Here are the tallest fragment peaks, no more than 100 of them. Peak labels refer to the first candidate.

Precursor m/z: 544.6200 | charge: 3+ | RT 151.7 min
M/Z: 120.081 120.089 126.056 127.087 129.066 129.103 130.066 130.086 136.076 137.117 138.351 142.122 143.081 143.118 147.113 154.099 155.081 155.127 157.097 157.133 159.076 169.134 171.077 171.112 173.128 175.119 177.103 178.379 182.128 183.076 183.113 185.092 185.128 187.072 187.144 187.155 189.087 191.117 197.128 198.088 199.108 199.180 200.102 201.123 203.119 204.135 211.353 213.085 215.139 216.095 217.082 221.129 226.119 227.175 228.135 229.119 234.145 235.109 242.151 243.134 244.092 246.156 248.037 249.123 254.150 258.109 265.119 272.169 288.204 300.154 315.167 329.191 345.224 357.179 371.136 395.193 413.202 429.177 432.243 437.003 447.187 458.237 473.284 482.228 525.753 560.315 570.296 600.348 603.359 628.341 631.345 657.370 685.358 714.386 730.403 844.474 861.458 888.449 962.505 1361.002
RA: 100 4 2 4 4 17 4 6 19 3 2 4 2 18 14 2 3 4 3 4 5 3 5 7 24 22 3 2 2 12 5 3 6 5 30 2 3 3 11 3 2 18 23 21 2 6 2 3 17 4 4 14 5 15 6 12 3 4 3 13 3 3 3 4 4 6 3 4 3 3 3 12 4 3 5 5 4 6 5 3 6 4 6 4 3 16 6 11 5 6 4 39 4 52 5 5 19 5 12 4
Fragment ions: 120.081 is immonium F, 175.119 is y1, 183.076 is b2-NH3, 200.102 is b2, 242.151 is internal AAV, 246.156 is y2, 258.109 is internal DAA, 300.154 is internal LDA, 315.167 is internal SQV, 329.191 is y6^2, 345.224 is y3, 357.179 is internal QLD, 473.284 is y4, 482.228 is b5-NH3, 560.315 is y5, 657.370 is y6, 714.386 is y7, 861.458 is y8, 962.505 is y9
First choice: AQLDAAVTFGPSQVAR at M+1
Assignment confidence: fairly confident, 90%
Mods: none
Elemental formula: C71H115N21O23
Bond coverage: 10 of 15
Neutral mass: 1630.838 Da (M+1 peak)

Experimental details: Taxonomy: Homo sapiens. Digestion was done with trypsin. Fragmentation mode: HCD.